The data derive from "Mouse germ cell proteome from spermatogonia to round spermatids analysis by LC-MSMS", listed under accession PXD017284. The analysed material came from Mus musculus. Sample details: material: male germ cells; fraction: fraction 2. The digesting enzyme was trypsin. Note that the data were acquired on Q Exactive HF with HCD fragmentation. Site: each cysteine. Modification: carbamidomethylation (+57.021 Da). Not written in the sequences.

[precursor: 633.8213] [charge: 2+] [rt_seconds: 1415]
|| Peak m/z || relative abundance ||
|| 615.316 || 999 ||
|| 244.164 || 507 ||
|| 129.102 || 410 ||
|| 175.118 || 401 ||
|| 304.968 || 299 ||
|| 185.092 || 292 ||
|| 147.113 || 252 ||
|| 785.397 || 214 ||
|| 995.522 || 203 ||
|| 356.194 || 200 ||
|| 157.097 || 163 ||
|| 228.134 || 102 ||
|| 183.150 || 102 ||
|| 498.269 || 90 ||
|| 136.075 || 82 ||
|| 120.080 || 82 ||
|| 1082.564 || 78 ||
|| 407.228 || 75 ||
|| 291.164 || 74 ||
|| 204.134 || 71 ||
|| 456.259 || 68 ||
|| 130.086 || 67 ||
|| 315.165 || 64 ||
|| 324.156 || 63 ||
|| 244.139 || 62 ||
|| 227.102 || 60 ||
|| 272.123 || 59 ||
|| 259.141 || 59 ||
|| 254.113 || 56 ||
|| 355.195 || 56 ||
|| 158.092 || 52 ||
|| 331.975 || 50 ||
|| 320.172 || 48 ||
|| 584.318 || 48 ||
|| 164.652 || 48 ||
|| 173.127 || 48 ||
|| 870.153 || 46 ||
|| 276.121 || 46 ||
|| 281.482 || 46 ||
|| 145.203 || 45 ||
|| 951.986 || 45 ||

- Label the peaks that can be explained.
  {"y(1)": 175.118, "y(4)": 456.259, "y(5)": 584.318, "y(7)": 785.397, "y(9)": 995.522, "y(9)²⁺": 498.269, "y(10)": 1082.564, "b(2)": 185.092, "b(3)": 272.123, "y(1)-NH3": 158.092, "b(3)-H2O": 254.113, "a(2)": 157.097, "internal-ISN": 315.165}

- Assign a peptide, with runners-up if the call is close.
  SPSPISNQPSPR
Assignment confidence: almost certain

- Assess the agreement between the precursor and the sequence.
  theoretical_mz=633.8255; error=-6.6 ppm.

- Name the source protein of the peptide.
  TGF-beta-activated kinase 1 and MAP3K7-binding protein 3 (Tab3, Q571K4), residues 387 to 398.

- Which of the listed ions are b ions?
  b2 and b3.